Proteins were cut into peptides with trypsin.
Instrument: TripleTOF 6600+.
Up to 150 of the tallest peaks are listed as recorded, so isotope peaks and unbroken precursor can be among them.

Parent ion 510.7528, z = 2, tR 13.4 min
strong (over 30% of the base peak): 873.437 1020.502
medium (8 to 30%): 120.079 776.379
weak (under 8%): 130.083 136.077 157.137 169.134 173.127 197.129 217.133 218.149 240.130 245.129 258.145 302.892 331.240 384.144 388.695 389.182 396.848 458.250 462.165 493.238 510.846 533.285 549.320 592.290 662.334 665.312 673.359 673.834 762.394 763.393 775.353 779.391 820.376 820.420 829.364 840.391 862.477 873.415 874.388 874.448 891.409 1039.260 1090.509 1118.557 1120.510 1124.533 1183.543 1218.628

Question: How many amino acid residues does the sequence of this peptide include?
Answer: Peptide length = 9 residues.

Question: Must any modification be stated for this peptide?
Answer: None.

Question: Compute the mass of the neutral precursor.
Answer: 1019.491 Da, calculated as (m/z − 1.00728) × 2.

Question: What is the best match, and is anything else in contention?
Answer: FPNESDLAK
Probability: 99%

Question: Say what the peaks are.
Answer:
prec: 1020.502
y(8): 873.437
y(7): 776.379
F immonium: 120.079
b(2): 245.129
y(5)-H2O++: 258.145
b(8): 874.388
a(2): 217.133
y(3): 331.240
y(7)++: 388.695
y(5): 533.285
y(6): 662.334
y(2): 218.149

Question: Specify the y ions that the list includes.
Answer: y2, y3, y5, y6, y7 and y8.

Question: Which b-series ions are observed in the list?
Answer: b2 and b8.

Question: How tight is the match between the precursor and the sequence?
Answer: Against the calculated m/z of 510.7535, the error is -1.3 ppm.

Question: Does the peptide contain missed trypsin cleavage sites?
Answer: There are none.